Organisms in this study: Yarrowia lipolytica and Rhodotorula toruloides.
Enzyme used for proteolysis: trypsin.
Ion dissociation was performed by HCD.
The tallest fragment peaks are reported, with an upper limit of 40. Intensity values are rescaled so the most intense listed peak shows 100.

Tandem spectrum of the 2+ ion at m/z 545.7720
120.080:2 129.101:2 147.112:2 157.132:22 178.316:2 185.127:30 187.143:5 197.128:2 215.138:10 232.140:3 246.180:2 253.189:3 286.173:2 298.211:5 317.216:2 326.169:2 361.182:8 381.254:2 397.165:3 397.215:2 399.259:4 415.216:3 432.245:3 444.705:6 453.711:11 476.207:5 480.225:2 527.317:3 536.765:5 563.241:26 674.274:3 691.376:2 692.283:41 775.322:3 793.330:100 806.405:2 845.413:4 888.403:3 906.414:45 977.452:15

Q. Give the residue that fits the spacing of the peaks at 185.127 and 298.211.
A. The residue mass of leucine or isoleucine (L/I) is 113.084, which matches the gap of 113.084.

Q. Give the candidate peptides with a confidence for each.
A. LAITESDEGR
Confidence: 0.99

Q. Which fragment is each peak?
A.
- 232.14: y2
- 361.18: y3
- 476.21: y4
- 563.24: y5
- 692.28: y6
- 793.33: y7
- 397.17: y7(2+)
- 906.41: y8
- 453.71: y8(2+)
- 977.45: y9
- 185.13: b2
- 298.21: b3
- 399.26: b4
- 674.27: y6-H2O
- 775.32: y7-H2O
- 888.40: y8-H2O
- 444.71: y8-H2O(2+)
- 480.23: y9-H2O(2+)
- 157.13: a2
- 536.77: prec-H2O(2+)
- 187.14: internal IT-CO
- 197.13: internal IT-H2O
- 215.14: internal IT
- 286.17: internal AIT
- 415.22: internal AITE

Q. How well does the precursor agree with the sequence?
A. Against the calculated m/z of 545.7724, the error is -0.7 ppm.